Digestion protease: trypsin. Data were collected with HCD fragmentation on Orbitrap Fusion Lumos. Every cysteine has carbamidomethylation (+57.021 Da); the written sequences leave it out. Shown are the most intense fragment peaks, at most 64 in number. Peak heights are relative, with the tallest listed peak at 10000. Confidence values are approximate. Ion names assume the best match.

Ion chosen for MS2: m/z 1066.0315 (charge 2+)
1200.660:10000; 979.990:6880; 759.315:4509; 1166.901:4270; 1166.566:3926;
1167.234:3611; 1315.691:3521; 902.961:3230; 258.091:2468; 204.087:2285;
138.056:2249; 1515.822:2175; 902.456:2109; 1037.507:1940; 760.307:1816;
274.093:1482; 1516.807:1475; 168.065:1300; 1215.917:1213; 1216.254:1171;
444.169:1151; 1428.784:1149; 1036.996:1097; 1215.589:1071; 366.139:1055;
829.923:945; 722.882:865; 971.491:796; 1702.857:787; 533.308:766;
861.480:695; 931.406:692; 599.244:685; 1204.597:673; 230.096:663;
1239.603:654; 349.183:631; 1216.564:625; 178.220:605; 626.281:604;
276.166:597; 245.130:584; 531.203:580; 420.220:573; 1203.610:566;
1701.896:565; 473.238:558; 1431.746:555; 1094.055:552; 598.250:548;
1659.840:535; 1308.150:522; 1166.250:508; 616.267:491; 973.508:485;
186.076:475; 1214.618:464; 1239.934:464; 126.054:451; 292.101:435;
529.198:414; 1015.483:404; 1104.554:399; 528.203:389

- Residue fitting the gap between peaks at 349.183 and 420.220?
  The distance between the peaks is 71.037, which fits the residue mass of alanine (A), 71.037.

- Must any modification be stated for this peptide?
  No reportable modification.

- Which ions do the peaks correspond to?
  349.183 -> y3 +SSR, 420.220 -> y4 +A, 533.308 -> y5 +L, 861.480 -> y8 +TNI, 1200.660 -> y11 +PEL, 1315.691 -> y12 +D, 1428.784 -> y13 +L, 1515.822 -> y14 +S, 1701.896 -> y15 +W, 979.990 -> y17++ +PC, 931.406 -> b8, 971.491 -> y17-NH3++, 598.250 -> b5-H2O, 444.169 -> internal PCW, 531.203 -> internal PCWS, 759.315 -> internal PCWSLD

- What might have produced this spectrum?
  TAPCWSLDPELTNILASSR
Chance of being right: 99%
Alternatives: -

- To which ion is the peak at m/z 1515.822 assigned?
  For m/z 1515.822, the assignment is y14: the last 14 residues (SLDPELTNILASSR), charge 1+.

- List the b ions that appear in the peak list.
  b8.

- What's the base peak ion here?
  Ion: y11. m/z: 1200.660. Corresponds to the last 11 residues (PELTNILASSR), charge 1+.